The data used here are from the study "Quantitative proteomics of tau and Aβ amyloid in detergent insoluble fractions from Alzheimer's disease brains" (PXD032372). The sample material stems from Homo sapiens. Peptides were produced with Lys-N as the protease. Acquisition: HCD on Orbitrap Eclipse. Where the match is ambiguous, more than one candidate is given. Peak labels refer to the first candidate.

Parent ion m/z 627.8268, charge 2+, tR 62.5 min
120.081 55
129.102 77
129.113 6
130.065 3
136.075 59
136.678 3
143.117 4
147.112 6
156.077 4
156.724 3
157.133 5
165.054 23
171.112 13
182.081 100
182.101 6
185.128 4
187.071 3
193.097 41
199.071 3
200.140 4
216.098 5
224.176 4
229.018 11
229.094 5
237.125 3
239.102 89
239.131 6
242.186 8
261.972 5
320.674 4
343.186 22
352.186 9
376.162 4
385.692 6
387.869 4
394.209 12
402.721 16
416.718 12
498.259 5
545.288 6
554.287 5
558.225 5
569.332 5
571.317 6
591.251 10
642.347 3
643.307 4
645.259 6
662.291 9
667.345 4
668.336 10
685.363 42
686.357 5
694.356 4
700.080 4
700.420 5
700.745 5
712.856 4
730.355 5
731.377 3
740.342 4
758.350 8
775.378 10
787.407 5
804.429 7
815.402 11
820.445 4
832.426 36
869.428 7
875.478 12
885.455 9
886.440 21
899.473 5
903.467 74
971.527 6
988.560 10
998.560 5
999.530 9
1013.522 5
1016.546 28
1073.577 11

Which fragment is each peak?
182.081 y_1 +Y | 239.102 y_2 +G | 352.186 y_3 +L | 242.186 b_2 +KL | 571.317 b_5 +SQN | 685.363 b_6 +N | 343.186 b_6(2+) | 832.426 b_7 +F | 416.718 b_7(2+) | 903.467 b_8 +A | 1016.546 b_9 +L | 1073.577 b_10 +G | 224.176 b_2-H2O | 554.287 b_5-NH3 | 667.345 b_6-H2O | 668.336 b_6-NH3 | 815.402 b_7-NH3 | 885.455 b_8-H2O | 886.440 b_8-NH3 | 999.530 b_9-NH3 | 804.429 a_7 | 988.560 a_9 | 143.117 internal LG-CO | 157.133 internal AL-CO | 171.112 internal LG | 185.128 internal AL | 216.098 internal SQ | 229.094 internal NN | 376.162 internal NNF | 120.081 imm. F | 136.075 imm. Y

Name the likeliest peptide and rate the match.
KLSQNNFALGY [0.99]

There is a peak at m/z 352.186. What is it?
Peak m/z 352.186 -> y_3: the last 3 residues (LGY), charge 1+.

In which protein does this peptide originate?
Non-selective voltage-gated ion channel VDAC3 (VDAC3, Q9Y277), residues 163 to 173.

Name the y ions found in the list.
y1, y2 and y3.

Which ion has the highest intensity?
m/z 182.081: y_1, the last residue (Y), charge 1+.